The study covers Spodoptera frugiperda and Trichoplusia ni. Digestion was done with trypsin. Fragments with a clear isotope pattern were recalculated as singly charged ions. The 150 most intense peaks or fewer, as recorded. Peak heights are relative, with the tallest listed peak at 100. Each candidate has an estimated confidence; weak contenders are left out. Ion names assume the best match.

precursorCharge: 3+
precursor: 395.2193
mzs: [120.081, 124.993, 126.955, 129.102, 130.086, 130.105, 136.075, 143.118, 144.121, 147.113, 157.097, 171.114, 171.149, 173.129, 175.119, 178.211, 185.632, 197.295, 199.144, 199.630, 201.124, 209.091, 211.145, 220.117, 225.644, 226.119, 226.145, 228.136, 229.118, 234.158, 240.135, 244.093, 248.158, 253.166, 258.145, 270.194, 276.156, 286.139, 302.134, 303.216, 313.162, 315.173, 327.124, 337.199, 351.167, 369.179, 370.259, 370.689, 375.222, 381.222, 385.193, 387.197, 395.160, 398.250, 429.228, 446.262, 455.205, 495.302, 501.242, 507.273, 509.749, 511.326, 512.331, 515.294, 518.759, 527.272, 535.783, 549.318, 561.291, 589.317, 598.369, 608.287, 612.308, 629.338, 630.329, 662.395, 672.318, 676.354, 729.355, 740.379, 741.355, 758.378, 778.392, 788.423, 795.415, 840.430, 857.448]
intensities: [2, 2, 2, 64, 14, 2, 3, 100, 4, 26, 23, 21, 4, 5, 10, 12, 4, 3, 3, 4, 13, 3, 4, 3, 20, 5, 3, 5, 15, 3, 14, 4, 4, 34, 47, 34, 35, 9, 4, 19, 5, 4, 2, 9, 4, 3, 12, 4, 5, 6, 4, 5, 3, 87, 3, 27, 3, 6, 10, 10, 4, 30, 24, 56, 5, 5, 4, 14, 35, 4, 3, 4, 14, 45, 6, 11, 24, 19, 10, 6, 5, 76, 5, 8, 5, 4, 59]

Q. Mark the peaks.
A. {"147.11": "y1 +K", "303.22": "y2 +R", "515.29": "y4 +PD", "629.34": "y5 +N", "315.17": "y5++", "758.38": "y6 +E", "857.45": "y7 +V", "429.23": "y7++", "507.27": "y9++ +GV", "171.11": "b2 +AV", "228.14": "b3 +G", "129.10": "y1-H2O", "130.09": "y1-NH3", "612.31": "y5-NH3", "741.36": "y6-NH3", "370.69": "y6-H2O++", "840.43": "y7-NH3", "143.12": "a2", "130.11": "y1-H2O M+1", "144.12": "a2 M+1"}

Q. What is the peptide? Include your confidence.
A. AVGVVENPDRK - firm

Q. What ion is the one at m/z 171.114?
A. It is b2 at m/z 171.114: the first 2 residues (AV), charge 1+.